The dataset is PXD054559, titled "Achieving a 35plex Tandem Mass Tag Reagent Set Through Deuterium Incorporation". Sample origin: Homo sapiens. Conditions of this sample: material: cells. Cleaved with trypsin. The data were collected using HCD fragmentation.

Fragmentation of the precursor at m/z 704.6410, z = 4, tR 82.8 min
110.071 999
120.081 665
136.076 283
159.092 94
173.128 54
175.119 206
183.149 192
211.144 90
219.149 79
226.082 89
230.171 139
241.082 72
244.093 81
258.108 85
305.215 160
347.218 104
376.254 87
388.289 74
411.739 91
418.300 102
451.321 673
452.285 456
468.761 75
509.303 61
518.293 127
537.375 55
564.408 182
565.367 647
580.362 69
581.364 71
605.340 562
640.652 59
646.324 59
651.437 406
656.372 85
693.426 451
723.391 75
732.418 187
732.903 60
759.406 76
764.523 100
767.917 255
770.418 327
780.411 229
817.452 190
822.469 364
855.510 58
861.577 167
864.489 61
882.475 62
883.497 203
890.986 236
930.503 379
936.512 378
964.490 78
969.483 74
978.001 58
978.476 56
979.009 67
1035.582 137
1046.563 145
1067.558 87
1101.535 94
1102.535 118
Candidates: not identified